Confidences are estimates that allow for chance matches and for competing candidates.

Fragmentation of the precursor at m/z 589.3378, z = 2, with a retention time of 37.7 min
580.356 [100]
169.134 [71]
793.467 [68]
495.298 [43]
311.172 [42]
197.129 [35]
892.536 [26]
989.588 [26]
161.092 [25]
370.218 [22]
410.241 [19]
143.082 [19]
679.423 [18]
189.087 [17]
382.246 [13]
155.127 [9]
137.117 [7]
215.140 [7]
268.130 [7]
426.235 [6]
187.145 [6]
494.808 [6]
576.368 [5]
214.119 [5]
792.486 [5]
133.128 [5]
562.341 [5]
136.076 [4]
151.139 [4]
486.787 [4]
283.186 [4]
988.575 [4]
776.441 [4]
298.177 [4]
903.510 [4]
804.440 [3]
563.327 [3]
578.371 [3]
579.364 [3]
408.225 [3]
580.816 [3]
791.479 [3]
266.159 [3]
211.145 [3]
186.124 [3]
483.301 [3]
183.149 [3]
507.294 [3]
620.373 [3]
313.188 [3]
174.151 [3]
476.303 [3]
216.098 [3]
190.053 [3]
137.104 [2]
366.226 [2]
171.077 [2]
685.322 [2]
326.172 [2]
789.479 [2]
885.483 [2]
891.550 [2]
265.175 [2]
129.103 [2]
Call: STPVNVPISQK(+8)
Estimated probability: 99%
PTMs: a heavy SILAC label on K11 | Formula: C45[13C]6H88N12[15N]2O17 | Calculated monoisotopic mass: 1176.6594 Da | Matched intensity: 83% | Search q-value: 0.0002 | Species: Homo sapiens | Order not fixed by the main ion series: S1-T2
Fragment assignments: y1 at 155.127; y2 at 283.186; y3 at 370.218; y4 at 483.301; y5 at 580.356; y6 at 679.423; y7 at 793.467; y8 at 892.536; y9 at 989.588; y9²⁺ at 495.298; b2 at 189.087; y1-H2O at 137.117; y2-H2O at 265.175; y2-NH3 at 266.159; y5-H2O at 562.341; y5-NH3 at 563.327; y7-NH3 at 776.441; y9-NH3²⁺ at 486.787; b2-H2O at 171.077; b3-H2O at 268.130; a2 at 161.092; int PV-CO at 169.134; int PI-CO at 183.149; int VN-CO at 186.124; int PV at 197.129; int PI at 211.145; int VN at 214.119; int SQ at 216.098; int TPV at 298.177; int PVN at 311.172; int VNV at 313.188; int PVNV at 410.241; int PISQ at 426.235; int PVNVP at 507.294; int PVNVPI at 620.373

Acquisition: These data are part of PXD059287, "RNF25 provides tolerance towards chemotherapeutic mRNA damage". The material is from Homo sapiens. Recorded for this sample: strain: HAP1; material: cells; dose: 5 µM; time: 4 hours; extract: diGly (ubiquitin remnant) peptide enrichment. Proteolysis: trypsin. Instrument used: Q Exactive Plus. Fragmentation used: HCD.